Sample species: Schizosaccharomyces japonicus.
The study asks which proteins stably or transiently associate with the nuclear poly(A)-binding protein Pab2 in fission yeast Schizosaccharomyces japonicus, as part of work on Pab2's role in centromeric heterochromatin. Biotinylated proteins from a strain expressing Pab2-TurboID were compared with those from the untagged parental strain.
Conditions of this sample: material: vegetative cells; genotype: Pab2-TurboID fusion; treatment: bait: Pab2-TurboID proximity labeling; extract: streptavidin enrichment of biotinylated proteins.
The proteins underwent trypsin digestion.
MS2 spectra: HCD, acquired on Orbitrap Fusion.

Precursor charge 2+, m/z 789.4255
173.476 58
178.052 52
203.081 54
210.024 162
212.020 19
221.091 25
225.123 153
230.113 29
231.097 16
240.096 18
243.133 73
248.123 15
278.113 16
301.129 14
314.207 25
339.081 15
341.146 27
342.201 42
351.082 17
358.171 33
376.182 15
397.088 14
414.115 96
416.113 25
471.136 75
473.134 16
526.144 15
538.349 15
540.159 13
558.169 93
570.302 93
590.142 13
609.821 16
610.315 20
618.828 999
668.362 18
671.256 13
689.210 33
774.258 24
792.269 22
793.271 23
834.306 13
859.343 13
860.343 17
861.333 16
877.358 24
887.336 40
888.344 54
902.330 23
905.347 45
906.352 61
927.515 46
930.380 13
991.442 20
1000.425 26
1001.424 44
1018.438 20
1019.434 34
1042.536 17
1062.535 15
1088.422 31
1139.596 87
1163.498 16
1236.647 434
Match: [Acetyl]-SLVPPDNFQHILR - 99%
Chemical formula: C72H112N20O20
Monoisotopic mass: 1576.8362 Da
Mass error: +0.2 ppm
Intensity explained: 56%
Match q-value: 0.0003
Fragment annotation:
225.123,b2-18
243.133,b2
314.207,a3
342.201,b3
538.349,y4
570.302,y9^2+
609.821,y10-18^2+
610.315,y10-17^2+
618.828,y10^2+
668.362,y11^2+
927.515,y7
1042.536,y8
1139.596,y9
1236.647,y10